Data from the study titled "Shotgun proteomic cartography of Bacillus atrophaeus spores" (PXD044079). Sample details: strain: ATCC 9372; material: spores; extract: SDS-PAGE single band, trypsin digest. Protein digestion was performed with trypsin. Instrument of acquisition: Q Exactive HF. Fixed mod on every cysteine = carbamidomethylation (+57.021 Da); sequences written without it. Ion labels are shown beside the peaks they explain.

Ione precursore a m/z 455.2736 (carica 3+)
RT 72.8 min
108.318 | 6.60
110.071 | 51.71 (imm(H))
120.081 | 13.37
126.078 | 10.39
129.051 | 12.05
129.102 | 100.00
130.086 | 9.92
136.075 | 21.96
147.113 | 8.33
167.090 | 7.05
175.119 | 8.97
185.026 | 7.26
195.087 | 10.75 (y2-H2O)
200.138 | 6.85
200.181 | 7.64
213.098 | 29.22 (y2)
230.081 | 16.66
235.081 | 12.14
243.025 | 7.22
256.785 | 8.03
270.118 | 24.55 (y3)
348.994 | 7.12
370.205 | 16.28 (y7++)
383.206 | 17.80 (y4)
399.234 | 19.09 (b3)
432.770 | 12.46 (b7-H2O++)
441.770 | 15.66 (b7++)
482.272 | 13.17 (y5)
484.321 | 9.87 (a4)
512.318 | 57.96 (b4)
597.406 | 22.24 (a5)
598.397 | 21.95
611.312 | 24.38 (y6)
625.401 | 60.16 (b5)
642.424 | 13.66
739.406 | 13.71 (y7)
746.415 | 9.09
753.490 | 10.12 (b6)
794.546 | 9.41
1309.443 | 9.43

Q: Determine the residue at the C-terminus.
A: Glycine, G.

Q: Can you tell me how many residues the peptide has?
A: Length: 12 residues.

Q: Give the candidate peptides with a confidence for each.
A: {"RIELLKEVIGHG": 0.99}